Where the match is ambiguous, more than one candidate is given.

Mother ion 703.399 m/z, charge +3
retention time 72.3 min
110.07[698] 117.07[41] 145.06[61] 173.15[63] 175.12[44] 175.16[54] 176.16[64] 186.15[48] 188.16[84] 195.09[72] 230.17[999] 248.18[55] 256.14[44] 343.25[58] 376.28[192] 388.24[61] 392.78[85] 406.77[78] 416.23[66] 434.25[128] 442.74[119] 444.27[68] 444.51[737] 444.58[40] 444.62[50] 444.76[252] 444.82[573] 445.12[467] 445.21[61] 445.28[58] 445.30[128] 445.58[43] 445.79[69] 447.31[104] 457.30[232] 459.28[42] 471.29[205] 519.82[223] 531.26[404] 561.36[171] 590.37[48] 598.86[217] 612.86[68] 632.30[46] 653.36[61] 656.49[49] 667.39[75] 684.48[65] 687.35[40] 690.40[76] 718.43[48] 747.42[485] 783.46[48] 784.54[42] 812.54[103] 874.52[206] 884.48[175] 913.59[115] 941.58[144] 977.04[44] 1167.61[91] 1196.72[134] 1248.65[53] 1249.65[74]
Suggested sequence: [TMT6plex]-PK[TMT6plex]QEPWHGENAK[TMT6plex]
Certainty: confident, 99%
Not ruled out: none
Explained intensity: 44%
Bonds covered: 10 of 11
From protein: Semenogelin-1 (SEMG1, P04279)
Residues: 393-404
Organism: Homo sapiens
Stretches of unproven order: P1-K2
Peak annotations: y1 (376.28); y2 (447.31); y3 (561.36); y4 (690.40); y5 (747.42); y6 (884.48); y6^2+ (442.74); y8 (1167.61); b2 (684.48); b3 (812.54); b3^2+ (406.77); b4 (941.58); b4^2+ (471.29); b5^2+ (519.82); b6^2+ (612.86); a2 (656.49); a3 (784.54); a4 (913.59); H immonium (110.07); tag ion (230.17)

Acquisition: Sample species: Homo sapiens. Sample details: material: seminal plasma. Protease used: trypsin. Run on LTQ Orbitrap Velos, fragmented with HCD.